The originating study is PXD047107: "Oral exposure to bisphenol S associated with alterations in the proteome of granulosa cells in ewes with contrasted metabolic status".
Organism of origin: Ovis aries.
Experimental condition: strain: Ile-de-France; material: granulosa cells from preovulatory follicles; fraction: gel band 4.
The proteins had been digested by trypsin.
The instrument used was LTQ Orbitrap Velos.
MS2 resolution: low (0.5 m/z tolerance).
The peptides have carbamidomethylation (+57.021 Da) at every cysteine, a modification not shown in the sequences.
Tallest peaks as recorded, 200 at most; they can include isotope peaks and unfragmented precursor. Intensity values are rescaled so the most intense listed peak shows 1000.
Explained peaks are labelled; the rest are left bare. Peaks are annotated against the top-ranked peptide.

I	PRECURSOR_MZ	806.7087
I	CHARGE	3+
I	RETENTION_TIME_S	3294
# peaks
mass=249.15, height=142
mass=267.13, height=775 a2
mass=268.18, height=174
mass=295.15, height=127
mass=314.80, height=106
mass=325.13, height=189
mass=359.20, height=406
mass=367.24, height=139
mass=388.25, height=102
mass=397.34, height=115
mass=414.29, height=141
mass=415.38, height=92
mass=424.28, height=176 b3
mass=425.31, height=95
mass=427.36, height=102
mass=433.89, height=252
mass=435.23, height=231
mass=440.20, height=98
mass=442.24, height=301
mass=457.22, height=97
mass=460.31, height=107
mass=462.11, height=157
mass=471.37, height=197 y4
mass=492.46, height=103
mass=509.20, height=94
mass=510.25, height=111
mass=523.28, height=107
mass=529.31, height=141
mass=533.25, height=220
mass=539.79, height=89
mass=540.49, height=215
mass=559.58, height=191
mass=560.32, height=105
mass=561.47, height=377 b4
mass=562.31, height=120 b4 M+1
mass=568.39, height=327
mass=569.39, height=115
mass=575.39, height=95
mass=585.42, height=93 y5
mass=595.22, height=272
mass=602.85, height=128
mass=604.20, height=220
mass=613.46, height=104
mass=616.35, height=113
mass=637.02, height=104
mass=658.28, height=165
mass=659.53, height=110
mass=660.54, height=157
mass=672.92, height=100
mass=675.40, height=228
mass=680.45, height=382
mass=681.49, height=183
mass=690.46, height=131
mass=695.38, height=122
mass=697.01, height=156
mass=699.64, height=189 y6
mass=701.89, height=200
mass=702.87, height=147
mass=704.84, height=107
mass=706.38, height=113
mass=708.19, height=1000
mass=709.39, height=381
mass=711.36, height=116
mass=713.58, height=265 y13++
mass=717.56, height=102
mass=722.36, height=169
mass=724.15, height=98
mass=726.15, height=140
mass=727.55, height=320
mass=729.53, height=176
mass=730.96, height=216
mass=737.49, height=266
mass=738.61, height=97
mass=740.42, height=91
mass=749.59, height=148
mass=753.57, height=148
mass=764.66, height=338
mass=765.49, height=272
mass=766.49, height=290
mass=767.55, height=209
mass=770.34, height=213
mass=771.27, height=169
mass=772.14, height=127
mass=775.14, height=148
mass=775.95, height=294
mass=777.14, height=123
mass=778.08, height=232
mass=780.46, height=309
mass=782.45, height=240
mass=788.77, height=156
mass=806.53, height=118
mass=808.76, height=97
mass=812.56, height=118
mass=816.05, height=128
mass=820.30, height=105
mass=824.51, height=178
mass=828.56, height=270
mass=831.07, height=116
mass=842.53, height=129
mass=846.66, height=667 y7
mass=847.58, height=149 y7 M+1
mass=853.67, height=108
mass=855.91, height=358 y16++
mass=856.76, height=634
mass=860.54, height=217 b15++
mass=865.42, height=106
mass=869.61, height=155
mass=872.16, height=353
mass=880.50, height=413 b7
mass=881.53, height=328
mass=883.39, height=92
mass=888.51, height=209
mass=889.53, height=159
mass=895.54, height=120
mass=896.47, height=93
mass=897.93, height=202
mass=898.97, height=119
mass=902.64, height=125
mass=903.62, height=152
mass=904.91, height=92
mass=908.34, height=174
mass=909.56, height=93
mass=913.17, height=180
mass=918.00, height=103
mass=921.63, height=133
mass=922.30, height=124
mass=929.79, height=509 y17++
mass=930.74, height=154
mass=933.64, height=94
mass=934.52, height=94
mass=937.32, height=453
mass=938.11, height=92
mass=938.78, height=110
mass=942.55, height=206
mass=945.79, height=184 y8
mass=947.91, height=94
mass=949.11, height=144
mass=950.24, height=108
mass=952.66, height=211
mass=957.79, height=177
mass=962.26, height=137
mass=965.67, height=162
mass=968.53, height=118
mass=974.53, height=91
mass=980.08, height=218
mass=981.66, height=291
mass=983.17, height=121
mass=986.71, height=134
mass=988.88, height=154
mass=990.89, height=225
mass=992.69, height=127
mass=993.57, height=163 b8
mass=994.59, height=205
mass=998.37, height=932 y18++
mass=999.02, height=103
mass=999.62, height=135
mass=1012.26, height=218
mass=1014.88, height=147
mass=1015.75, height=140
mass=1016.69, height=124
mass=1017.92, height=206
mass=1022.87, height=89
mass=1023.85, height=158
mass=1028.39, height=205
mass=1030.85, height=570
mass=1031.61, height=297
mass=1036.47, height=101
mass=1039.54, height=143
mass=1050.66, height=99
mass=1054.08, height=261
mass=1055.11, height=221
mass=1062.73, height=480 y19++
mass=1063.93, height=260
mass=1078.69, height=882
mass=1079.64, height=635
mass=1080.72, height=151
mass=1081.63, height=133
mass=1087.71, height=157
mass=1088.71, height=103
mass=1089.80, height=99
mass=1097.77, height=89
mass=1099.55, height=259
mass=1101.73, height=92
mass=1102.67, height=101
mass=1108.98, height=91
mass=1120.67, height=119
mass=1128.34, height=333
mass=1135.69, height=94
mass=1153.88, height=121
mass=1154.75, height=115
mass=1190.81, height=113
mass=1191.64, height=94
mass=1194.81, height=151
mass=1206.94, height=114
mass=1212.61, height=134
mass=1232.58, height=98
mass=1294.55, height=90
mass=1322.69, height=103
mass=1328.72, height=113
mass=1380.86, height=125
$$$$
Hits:
#1 FFEHFGDLSNADAVM(ox)NNPKVK plus a sodium ion in place of a proton (+21.982 Da), site not determined (90%)
Observed mass: 2417.104 Da